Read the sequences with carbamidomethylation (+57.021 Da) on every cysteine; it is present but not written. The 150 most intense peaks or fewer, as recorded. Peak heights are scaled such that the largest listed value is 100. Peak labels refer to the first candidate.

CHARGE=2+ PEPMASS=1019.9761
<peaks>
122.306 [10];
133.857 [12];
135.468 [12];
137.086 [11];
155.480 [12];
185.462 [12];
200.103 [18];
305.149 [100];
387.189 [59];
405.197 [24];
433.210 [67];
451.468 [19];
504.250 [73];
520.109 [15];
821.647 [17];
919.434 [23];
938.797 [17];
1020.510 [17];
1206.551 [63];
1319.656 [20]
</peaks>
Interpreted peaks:
QA internal 200.103
b2 305.149
y3-H2O 387.189
y3 405.197
b3 433.210
b4 504.250
y8 919.434
y11 1206.551
y12 1319.656
Matches:
#1 [Formyl]-YIQATDLSEASQEAVEEK	40%

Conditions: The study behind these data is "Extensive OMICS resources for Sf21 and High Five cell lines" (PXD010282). Species in the dataset: Spodoptera frugiperda and Trichoplusia ni. Conditions of this sample: strain: High Five; material: cells; extract: tryptic peptides, high pH reversed-phase prefractionated; method: MaxQuant Andromeda peak list, HCD FTMS. The proteins had been digested by trypsin. Fragments with a clear isotope pattern were recalculated as singly charged ions.